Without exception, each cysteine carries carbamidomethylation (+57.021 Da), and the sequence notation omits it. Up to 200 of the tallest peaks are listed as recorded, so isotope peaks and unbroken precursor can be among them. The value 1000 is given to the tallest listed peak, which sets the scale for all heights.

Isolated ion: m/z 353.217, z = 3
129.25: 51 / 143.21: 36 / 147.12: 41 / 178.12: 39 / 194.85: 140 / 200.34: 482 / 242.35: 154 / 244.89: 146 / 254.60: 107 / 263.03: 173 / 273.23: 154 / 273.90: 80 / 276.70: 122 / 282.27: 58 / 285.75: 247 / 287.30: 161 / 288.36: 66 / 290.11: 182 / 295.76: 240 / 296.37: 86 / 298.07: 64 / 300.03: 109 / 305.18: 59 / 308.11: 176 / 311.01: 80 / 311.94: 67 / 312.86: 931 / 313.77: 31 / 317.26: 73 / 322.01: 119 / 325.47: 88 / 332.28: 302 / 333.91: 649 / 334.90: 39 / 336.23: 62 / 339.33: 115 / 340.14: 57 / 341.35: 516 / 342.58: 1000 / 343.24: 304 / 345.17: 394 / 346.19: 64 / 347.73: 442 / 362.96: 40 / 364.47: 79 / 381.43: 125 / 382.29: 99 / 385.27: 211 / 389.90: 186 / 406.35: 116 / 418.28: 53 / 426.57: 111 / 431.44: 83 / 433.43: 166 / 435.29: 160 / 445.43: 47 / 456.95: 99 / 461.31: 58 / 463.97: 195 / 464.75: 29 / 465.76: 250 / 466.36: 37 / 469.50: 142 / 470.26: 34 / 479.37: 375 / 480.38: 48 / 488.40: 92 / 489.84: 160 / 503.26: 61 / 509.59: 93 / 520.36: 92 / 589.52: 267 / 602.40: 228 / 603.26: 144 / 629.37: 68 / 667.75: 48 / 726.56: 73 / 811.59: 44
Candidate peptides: unassigned

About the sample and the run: The sample was prepared from Mus musculus. The instrument in this experiment was LTQ Orbitrap Elite. MS2 resolution: low (0.5 m/z tolerance).